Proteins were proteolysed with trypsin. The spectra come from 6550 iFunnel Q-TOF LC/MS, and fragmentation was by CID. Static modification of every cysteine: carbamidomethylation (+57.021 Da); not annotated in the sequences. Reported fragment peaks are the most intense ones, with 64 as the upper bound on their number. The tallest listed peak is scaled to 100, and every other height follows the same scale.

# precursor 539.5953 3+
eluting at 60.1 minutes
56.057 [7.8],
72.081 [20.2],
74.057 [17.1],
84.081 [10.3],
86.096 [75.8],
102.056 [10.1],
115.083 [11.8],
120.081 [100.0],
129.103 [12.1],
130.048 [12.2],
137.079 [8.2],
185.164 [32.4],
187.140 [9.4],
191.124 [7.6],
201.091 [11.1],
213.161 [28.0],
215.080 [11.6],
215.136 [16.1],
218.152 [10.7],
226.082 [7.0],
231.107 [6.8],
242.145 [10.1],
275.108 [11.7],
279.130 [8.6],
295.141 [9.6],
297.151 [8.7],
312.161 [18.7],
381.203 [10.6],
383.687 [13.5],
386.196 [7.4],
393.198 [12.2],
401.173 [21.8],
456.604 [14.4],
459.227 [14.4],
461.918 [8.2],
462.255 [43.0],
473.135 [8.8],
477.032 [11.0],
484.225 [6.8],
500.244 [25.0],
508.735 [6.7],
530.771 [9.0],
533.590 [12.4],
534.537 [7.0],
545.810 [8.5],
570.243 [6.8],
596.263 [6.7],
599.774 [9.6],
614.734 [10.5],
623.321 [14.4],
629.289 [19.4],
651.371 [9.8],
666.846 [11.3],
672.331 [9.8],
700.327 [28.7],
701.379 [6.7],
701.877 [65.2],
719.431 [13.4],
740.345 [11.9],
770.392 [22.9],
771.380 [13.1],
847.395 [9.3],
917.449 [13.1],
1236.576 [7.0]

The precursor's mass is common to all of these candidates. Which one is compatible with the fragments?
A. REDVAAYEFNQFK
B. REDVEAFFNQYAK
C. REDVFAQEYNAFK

It's B: REDVEAFFNQYAK.

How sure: confident, 99%
Fragment assignments:
ion	m/z
y2	218.152
y5	623.321
y5(2+)	312.161
y6	770.392
y7	917.449
y7(2+)	459.227
b3	401.173
b3(2+)	201.091
b4	500.244
b5	629.289
b6	700.327
b7	847.395
b10	1236.576
y1-18	129.103
a6	672.331
prec-18(3+)	533.590
imm V	72.081
imm K-17	84.081
imm E	102.056
imm F	120.081